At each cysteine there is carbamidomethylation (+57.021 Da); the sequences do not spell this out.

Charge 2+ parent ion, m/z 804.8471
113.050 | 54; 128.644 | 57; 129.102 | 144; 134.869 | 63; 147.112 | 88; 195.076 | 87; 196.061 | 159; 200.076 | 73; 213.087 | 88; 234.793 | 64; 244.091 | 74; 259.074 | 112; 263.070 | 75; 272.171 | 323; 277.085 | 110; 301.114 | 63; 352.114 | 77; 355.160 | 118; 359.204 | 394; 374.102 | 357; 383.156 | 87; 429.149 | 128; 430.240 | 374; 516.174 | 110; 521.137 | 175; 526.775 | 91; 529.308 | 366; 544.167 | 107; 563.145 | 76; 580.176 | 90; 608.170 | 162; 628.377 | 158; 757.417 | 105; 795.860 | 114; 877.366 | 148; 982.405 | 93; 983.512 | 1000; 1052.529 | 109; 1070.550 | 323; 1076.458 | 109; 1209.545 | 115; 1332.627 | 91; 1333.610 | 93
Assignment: EM(+15.99)DM(+15.99)SPEEVVASPR
Conf.: almost certain, 99%
Modifications: oxidation on M2 and oxidation on M4 | Matched intensity: 64% | Measured neutral mass: 1607.680 Da | Residues the ladder does not order: E1-M2, D3-M4, P6-E7, P13-R14
Peak labels:
113.050 | 54 <?>; 128.644 | 57 <?>; 129.102 | 144 <?>; 134.869 | 63 <?>; 147.112 | 88 <?>; 195.076 | 87 <?>; 196.061 | 159 <?>; 200.076 | 73 <?>; 213.087 | 88 <b2-CH4SO>; 234.793 | 64 <?>; 244.091 | 74 <?>; 259.074 | 112 <b2-H2O>; 263.070 | 75 <int. M(+15.99)D>; 272.171 | 323 <y2>; 277.085 | 110 <b2>; 301.114 | 63 <?>; 352.114 | 77 <?>; 355.160 | 118 <?>; 359.204 | 394 <y3>; 374.102 | 357 <b3-H2O>; 383.156 | 87 <?>; 429.149 | 128 <?>; 430.240 | 374 <y4>; 516.174 | 110 <?>; 521.137 | 175 <b4-H2O>; 526.775 | 91 <y10-H2O^2>; 529.308 | 366 <y5>; 544.167 | 107 <?>; 563.145 | 76 <?>; 580.176 | 90 <?>; 608.170 | 162 <b5-H2O>; 628.377 | 158 <y6>; 757.417 | 105 <y7>; 795.860 | 114 <?>; 877.366 | 148 <?>; 982.405 | 93 <?>; 983.512 | 1000 <y9>; 1052.529 | 109 <y10-H2O>; 1070.550 | 323 <y10>; 1076.458 | 109 <?>; 1209.545 | 115 <?>; 1332.627 | 91 <?>; 1333.610 | 93 <?>

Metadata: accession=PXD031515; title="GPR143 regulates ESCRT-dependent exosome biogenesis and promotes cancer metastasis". Sample from Homo sapiens. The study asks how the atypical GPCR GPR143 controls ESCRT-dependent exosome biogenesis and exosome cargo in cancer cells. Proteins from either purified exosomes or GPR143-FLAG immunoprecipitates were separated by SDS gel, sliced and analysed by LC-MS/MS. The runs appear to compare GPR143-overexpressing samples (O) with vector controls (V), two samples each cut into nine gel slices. Mass spectrometer: Q Exactive.